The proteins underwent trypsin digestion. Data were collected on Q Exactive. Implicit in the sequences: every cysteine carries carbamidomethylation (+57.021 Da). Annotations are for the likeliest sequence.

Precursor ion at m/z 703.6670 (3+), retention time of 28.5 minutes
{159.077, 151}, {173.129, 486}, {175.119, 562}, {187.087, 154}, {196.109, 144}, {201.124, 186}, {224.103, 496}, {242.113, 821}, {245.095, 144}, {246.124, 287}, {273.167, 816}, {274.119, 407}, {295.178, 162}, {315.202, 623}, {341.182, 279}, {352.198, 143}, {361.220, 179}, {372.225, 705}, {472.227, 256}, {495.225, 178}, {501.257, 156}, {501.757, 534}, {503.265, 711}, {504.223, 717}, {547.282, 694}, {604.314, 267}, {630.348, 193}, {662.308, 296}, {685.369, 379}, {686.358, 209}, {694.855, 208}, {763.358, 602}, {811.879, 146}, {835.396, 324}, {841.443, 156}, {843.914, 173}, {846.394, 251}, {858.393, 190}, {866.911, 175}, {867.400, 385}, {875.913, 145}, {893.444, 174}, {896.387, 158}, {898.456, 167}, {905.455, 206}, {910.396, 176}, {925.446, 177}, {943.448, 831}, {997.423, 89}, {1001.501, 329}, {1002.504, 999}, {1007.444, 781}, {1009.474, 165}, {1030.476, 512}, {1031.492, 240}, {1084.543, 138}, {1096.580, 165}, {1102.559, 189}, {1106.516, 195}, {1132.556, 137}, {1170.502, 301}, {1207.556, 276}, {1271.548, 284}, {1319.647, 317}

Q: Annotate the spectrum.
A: y1+ +R at 175.119; y3+ +SV at 361.220; y5+ +GE at 547.282; y6+ +D at 662.308; y7+ +T at 763.358; y8+ +M[+15.9949] at 910.396; y9+ +P at 1007.444; y9++ at 504.223; y10+ +Y at 1170.502; y11+ +T at 1271.548; y14++ +TLH at 811.879; y15++ +Q at 875.913; y16++ +V at 925.446; b2+ +GT at 159.077; b10+ at 1102.559; y8-CH4SO+ at 846.394; y9-CH4SO+ at 943.448; y9-CH4SO++ at 472.227; y9-H2O++ at 495.225; y10-CH4SO+ at 1106.516; y11-CH4SO+ at 1207.556; y15-CH4SO++ at 843.914; y15-H2O++ at 866.911; y15-NH3++ at 867.400; y16-CH4SO++ at 893.444; b3-H2O+ at 242.113; b4-H2O+ at 341.182; b10-H2O+ at 1084.543; int TLH at 352.198

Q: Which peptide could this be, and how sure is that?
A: GTTVQTLHTYPM[+15.9949]TDGESVR
Reliability: 0.99
Also possible: none close

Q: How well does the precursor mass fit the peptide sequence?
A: The mass error is -2.5 ppm, as the calculated m/z is 703.6688.

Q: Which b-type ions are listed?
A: b2 and b10.

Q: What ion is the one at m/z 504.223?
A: At m/z 504.223: y9++, corresponding to the last 9 residues (PMTDGESVR), charge 2+.

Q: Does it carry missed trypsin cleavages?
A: Zero.